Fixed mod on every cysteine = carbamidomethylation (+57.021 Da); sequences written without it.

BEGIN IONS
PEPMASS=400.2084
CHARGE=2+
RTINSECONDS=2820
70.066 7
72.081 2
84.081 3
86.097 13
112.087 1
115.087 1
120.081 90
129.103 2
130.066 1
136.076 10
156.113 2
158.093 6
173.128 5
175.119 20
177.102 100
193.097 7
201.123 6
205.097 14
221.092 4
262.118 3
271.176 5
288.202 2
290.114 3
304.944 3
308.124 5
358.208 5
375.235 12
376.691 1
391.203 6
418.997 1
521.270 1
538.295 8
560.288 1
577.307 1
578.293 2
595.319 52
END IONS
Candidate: GFGYSLR
Confidence: almost certain, 99%
Modified residues: none; Formula: C37H54N10O10; Calculated monoisotopic mass: 798.4024 Da; Precursor error: -0.2 ppm; Share of listed intensity explained: 94%; Bond coverage: 5 of 6; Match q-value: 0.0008; Protein match: Fibrinogen C-terminal domain-containing protein (DPMN_129865, A0A9D4H1Y3); Measured neutral mass: 798.402 Da; Order taken from the database: G1-F2
Ions assigned:
y1: 175.119
y2: 288.202
y3: 375.235
y4: 538.295
y5: 595.319
b2: 205.097
b3: 262.118
y1-NH3: 158.093
y2-NH3: 271.176
y3-NH3: 358.208
y4-NH3: 521.270
y5-H2O: 577.307
y5-NH3: 578.293
a2: 177.102
prec-H2O^2+: 391.203
internal SL-CO: 173.128
internal GY-CO: 193.097
internal SL: 201.123
internal GY: 221.092
internal GYS-H2O: 290.114
internal GYS: 308.124
L/I immonium: 86.097
R-NH3 immonium: 112.087
F immonium: 120.081
Y immonium: 136.076

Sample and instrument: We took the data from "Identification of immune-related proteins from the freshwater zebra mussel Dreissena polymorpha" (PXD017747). Organism(s): Dreissena polymorpha. The digestion used trypsin. Instrument: Q Exactive HF.